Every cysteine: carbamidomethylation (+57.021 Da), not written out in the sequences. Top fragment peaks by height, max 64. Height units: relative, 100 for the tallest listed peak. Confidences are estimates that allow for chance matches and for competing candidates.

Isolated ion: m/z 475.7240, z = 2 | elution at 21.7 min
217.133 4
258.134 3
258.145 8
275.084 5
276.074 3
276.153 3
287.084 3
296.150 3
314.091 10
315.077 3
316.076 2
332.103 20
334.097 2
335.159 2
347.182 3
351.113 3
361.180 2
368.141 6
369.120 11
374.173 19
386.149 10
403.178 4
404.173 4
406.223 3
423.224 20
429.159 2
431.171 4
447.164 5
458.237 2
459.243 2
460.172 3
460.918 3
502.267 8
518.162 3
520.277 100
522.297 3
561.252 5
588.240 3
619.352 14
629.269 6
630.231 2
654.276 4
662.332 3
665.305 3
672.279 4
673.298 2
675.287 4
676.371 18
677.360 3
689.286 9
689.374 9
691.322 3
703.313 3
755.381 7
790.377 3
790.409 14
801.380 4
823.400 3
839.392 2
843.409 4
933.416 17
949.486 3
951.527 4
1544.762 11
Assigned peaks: 276.153 [y2], 423.224 [y3], 520.277 [y4], 619.352 [y5], 676.371 [y6], 790.409 [y7], 275.084 [b2], 332.103 [b3], 431.171 [b4], 675.287 [b6], 258.145 [y2-H2O], 502.267 [y4-H2O], 314.091 [b3-H2O], 315.077 [b3-NH3], 403.178 [a4], 374.173 [internal-PFE]
Candidate peptides:
1. CNGVPFEK (confidence 99%)
Mods: only the fixed ones; Molecular formula: C41H63N11O13S; Mass error: +0.7 ppm; Share of listed intensity explained: 56%; Backbone bonds with an ion: 6 of 7; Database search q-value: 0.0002; Precursor neutral mass: 949.433 Da

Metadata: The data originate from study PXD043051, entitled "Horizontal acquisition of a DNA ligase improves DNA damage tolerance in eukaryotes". Species sampled: Adineta vaga. Recorded for this sample: material: whole animal soluble protein extract. Digest: trypsin. Note that the instrument was timsTOF Pro.